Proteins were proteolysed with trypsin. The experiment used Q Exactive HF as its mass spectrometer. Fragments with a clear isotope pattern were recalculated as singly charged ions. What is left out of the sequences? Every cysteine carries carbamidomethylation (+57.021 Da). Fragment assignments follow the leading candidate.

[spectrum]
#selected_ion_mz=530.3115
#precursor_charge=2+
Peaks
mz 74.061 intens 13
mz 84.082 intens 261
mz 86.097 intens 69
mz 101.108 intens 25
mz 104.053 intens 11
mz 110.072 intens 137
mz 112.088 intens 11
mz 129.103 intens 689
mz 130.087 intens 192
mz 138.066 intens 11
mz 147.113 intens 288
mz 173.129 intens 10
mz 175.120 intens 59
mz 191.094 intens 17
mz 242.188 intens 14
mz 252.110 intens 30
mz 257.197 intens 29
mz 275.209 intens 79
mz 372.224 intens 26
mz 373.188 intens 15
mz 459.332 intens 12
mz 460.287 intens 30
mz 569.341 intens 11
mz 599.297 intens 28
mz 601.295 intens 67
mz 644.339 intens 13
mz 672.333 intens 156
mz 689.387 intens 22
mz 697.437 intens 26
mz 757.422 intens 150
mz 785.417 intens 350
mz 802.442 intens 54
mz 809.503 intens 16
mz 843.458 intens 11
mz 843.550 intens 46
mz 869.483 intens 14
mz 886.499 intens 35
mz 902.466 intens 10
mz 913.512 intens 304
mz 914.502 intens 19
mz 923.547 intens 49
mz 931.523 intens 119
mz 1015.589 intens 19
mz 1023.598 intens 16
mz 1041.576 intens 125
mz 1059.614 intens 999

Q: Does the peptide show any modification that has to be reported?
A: Nope.

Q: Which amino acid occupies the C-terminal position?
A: Lysine, i.e. K.

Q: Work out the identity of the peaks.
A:
147.113: y(1) +K
275.209: y(2) +K
459.332: y(4) +AL
843.550: y(7) +RVE
373.188: b(3) +TDR
601.295: b(5) +VE
672.333: b(6) +A
785.417: b(7) +L
913.512: b(8) +K
129.103: y(1)-H2O
130.087: y(1)-NH3
257.197: y(2)-H2O
74.061: a(1)
644.339: a(6)
757.422: a(7)
1059.614: parent
84.082: imm. K-NH3
86.097: imm. L/I
101.108: imm. K
112.088: imm. R-NH3

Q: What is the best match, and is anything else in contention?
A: TDRVEALKK 99%

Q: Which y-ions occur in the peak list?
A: y1, y2, y4 and y7.

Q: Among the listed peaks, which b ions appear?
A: b3, b5, b6, b7 and b8.